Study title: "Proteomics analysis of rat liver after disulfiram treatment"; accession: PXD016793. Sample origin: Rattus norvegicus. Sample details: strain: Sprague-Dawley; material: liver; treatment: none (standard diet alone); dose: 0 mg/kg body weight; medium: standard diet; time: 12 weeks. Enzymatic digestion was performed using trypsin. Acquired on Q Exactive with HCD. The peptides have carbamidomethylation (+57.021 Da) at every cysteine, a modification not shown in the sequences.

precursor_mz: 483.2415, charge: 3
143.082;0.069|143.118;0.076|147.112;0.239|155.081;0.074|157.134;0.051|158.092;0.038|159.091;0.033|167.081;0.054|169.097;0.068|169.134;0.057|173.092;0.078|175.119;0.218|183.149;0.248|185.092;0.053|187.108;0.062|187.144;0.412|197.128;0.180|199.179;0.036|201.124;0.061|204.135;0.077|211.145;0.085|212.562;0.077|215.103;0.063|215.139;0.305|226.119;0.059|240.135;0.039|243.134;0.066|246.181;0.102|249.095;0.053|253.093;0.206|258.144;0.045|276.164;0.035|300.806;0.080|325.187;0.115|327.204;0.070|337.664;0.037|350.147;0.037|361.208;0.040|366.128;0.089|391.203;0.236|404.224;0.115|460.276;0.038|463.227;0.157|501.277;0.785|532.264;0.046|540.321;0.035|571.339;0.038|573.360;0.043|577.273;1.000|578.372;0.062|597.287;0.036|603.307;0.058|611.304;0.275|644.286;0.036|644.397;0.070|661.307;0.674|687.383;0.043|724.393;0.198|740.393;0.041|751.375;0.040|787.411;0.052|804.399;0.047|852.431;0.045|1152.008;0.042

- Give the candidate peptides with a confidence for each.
  HDPLNPLCPGATR (very strong, 99%)

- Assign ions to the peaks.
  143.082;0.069 [none]|143.118;0.076 [none]|147.112;0.239 [none]|155.081;0.074 [internal-PG]|157.134;0.051 [none]|158.092;0.038 [y1-17]|159.091;0.033 [none]|167.081;0.054 [none]|169.097;0.068 [none]|169.134;0.057 [none]|173.092;0.078 [internal-AT]|175.119;0.218 [y1]|183.149;0.248 [internal-PL-28]|185.092;0.053 [none]|187.108;0.062 [none]|187.144;0.412 [none]|197.128;0.180 [none]|199.179;0.036 [none]|201.124;0.061 [none]|204.135;0.077 [none]|211.145;0.085 [internal-PL]|212.562;0.077 [none]|215.103;0.063 [none]|215.139;0.305 [none]|226.119;0.059 [internal-PGA]|240.135;0.039 [none]|243.134;0.066 [none]|246.181;0.102 [none]|249.095;0.053 [none]|253.093;0.206 [b2]|258.144;0.045 [none]|276.164;0.035 [y2]|300.806;0.080 [none]|325.187;0.115 [internal-PLN]|327.204;0.070 [none]|337.664;0.037 [b6^2]|350.147;0.037 [b3]|361.208;0.040 [none]|366.128;0.089 [none]|391.203;0.236 [none]|404.224;0.115 [y4]|460.276;0.038 [none]|463.227;0.157 [b4]|501.277;0.785 [y5]|532.264;0.046 [none]|540.321;0.035 [none]|571.339;0.038 [none]|573.360;0.043 [none]|577.273;1.000 [b5]|578.372;0.062 [none]|597.287;0.036 [none]|603.307;0.058 [none]|611.304;0.275 [none]|644.286;0.036 [y6-17]|644.397;0.070 [none]|661.307;0.674 [y6]|687.383;0.043 [none]|724.393;0.198 [none]|740.393;0.041 [none]|751.375;0.040 [none]|787.411;0.052 [b7]|804.399;0.047 [none]|852.431;0.045 [none]|1152.008;0.042 [none]

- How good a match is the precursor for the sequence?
  Theoretical m/z = 483.2419, thus error = -0.8 ppm.

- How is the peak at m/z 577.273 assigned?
  The m/z 577.273 peak is b5, meaning the first 5 residues (HDPLN), charge 1+.